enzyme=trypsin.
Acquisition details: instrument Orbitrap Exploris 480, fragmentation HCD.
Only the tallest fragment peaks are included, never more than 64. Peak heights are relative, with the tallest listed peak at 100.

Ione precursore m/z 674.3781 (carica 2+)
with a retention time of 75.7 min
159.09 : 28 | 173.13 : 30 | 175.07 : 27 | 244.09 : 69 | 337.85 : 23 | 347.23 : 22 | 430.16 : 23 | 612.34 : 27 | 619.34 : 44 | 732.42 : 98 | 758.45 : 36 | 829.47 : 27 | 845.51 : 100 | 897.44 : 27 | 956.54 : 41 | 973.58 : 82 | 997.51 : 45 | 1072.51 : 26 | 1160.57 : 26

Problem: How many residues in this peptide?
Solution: 13 residues long.

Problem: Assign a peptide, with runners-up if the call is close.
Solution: SSSIQILNSATVK (prob. 99%)

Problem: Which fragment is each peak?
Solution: 845.51 y8, 732.42 y7, 973.58 y9, 244.09 b3-H2O, 619.34 y6, 956.54 y9-NH3, 175.07 b2, 347.23 y3

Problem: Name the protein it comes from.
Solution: AI607873 protein (Ifi207, B2RWU7), residues 436 to 448.

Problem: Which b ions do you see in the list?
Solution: b2.

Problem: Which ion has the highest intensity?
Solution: What appears at m/z 845.51 is y8, namely the last 8 residues (ILNSATVK), charge 1+.